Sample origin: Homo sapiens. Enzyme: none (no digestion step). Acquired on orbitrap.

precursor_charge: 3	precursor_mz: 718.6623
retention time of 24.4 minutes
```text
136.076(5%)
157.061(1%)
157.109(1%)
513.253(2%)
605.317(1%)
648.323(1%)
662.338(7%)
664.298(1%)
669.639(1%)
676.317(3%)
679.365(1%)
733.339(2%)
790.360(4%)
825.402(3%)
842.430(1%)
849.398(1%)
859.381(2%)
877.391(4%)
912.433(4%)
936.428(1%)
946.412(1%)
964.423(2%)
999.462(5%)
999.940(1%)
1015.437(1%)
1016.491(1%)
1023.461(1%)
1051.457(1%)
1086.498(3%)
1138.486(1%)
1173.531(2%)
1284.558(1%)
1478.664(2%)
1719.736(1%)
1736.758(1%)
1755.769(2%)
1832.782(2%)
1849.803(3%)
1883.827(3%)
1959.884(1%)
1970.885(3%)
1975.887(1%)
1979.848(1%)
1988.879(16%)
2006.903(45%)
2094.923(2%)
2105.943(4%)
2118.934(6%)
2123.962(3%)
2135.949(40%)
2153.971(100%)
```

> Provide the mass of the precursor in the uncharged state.
2152.965 Da; that is (m/z − 1.00728) times 3.

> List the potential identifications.
RNQGGYGGSSSSSSYGSGRRF
Probability correct: 99%
Lower-ranked matches: none

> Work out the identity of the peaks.
2153.971,prec
1988.879,b20
662.338,y6-NH3
136.076,immonium Y
999.462,y9-NH3
912.433,y8-NH3
877.391,b9
790.360,b8
825.402,y7-NH3
1970.885,b20-H2O
1883.827,y19
676.317,b6
1086.498,y10-NH3
1832.782,b19
513.253,b5
733.339,b7
964.423,b10
1478.664,y15
859.381,b9-H2O
1755.769,y18
1173.531,y11-NH3
946.412,b10-H2O
1979.848,y20-H2O
936.428,a10
679.365,y6
1051.457,b11
605.317,y5-NH3
842.430,y7
849.398,a9
1023.461,a11
1016.491,y9
1138.486,b12
648.323,a6

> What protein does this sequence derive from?
Heterogeneous nuclear ribonucleoprotein A1 (HNRNPA1, P09651), residues 352 to 372 (shared; other genes: 1).

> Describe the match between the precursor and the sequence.
+0.7 ppm, based on a calculated m/z of 718.6618.

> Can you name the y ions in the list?
y6, y7, y9, y15, y18 and y19.